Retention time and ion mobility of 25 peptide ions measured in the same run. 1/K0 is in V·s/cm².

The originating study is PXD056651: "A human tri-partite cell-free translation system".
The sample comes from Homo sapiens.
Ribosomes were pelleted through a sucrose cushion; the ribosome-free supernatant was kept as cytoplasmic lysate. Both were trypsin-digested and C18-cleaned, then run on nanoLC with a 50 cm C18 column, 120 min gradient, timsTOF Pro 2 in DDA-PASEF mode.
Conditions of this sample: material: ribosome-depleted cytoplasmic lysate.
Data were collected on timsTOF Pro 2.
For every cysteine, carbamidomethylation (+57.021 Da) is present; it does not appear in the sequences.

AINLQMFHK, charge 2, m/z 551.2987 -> 1/K0 0.884, RT 56.1 min
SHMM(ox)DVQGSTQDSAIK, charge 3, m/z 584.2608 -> 1/K0 0.846, RT 21.1 min
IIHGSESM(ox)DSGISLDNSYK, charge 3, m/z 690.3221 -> 1/K0 0.858, RT 43.3 min
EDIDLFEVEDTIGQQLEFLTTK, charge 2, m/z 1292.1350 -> 1/K0 1.324, RT 105.6 min
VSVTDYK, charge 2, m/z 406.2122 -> 1/K0 0.712, RT 24.2 min
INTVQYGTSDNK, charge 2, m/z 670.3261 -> 1/K0 0.920, RT 23.9 min
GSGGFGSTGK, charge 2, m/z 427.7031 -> 1/K0 0.745, RT 10.7 min
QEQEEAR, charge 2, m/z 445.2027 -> 1/K0 0.780, RT 4.0 min
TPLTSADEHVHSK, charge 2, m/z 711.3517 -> 1/K0 0.988, RT 15.3 min
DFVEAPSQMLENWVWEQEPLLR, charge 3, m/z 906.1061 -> 1/K0 1.040, RT 105.4 min
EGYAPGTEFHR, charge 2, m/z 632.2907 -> 1/K0 0.928, RT 29.1 min
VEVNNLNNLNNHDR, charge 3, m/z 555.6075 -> 1/K0 0.816, RT 32.8 min
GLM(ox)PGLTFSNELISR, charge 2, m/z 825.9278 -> 1/K0 1.064, RT 84.9 min
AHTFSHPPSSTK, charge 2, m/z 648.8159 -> 1/K0 0.926, RT 9.6 min
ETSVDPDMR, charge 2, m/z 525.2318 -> 1/K0 0.836, RT 23.6 min
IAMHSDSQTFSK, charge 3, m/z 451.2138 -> 1/K0 0.733, RT 21.8 min
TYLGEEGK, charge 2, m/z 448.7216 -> 1/K0 0.778, RT 18.8 min
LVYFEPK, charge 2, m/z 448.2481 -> 1/K0 0.789, RT 52.3 min
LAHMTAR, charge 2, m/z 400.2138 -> 1/K0 0.772, RT 9.9 min
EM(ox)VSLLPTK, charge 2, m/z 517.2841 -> 1/K0 0.868, RT 53.7 min
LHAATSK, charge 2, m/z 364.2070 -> 1/K0 0.710, RT 4.1 min
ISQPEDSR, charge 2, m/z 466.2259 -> 1/K0 0.793, RT 11.3 min
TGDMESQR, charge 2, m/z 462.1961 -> 1/K0 0.761, RT 9.1 min
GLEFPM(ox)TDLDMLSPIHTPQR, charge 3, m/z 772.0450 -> 1/K0 0.932, RT 95.8 min
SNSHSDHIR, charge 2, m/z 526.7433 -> 1/K0 0.828, RT 2.7 min